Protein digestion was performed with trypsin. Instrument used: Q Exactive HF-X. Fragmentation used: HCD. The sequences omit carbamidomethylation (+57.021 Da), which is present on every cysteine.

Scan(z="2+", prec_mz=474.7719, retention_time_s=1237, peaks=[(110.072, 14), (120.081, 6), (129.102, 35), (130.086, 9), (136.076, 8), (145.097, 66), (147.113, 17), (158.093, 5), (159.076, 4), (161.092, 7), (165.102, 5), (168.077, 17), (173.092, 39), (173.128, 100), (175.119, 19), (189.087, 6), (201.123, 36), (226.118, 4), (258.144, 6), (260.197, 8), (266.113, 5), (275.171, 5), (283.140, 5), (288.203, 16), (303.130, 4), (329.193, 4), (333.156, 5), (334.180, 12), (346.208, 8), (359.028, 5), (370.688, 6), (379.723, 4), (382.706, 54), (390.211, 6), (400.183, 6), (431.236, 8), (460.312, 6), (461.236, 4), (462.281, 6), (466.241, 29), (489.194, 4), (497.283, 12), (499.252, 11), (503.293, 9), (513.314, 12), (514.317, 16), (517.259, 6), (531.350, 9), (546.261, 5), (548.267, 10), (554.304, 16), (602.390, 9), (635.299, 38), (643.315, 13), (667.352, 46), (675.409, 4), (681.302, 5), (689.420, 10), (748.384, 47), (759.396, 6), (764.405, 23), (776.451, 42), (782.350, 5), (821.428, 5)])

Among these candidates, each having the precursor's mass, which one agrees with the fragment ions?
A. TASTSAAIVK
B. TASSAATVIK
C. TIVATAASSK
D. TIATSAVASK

Candidate B, TASSAATVIK. Matches (b and y ions) = 4 for A, 8 for B, 1 for C and 1 for D.

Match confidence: 99%
Peak assignments:
  145.097 a(2)
  776.451 y(8)
  173.092 b(2)
  129.102 y(1)-H2O
  147.113 y(1)
  689.420 y(7)
  130.086 y(1)-NH3
  602.390 y(6)
  531.350 y(5)
  260.197 y(2)
  400.183 b(5)-H2O
  460.312 y(4)
  379.723 y(8)-H2O^2